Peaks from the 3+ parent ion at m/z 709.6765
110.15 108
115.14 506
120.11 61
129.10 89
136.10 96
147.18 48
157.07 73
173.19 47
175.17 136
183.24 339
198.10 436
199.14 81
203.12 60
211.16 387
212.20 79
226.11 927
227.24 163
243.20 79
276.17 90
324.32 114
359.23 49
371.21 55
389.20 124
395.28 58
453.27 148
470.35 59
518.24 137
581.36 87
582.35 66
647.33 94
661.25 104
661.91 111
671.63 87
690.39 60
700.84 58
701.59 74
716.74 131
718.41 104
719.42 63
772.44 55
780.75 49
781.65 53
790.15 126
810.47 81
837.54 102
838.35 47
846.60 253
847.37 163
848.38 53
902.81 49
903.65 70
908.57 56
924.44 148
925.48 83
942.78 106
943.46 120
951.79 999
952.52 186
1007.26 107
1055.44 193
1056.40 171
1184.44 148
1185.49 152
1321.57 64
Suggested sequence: PQPIIEQHEMNYEELTR
Conf.: 0.99
Not ruled out: -
Modified residues: none
Intensity explained: 55%
Neutral mass: 2126.008 Da
Residues whose order the peaks leave open: P1-Q2, E6-Q7
Annotation: {"y15^2": 951.79, "b2": 226.11, "a2": 198.10, "y13^2": 846.60, "y8": 1055.44, "b10-H2O": 1185.49, "y7": 924.44, "y9": 1184.44, "y4": 518.24, "y1": 175.17, "y11-NH3^2 or y11-H2O^2": 716.74, "y12^2": 790.15, "y3": 389.20, "b8": 943.46, "y5^2": 324.32, "immonium H": 110.15, "y10^2 or b6-NH3": 661.25, "y13-H2O^2": 837.54, "immonium Y": 136.10, "y5": 647.33, "y2": 276.17, "y6": 810.47, "y1-H2O": 157.07, "y10": 1321.57, "y3-H2O": 371.21, "y14^2": 902.81}

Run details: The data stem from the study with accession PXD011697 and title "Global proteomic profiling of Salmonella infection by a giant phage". The material is from Salmonella phage SPN3US. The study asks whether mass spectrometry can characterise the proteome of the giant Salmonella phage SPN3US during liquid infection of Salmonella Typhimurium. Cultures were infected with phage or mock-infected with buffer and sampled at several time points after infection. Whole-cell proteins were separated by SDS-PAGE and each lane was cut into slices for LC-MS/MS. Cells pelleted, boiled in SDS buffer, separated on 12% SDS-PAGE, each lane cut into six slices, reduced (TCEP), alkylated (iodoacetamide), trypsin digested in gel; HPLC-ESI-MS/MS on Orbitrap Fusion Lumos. Recorded for this sample: material: cells; medium: M9CA medium with glucose. The proteins had been digested by trypsin. Instrument = Orbitrap Fusion Lumos. Fragment m/z values are accurate only to about 0.5.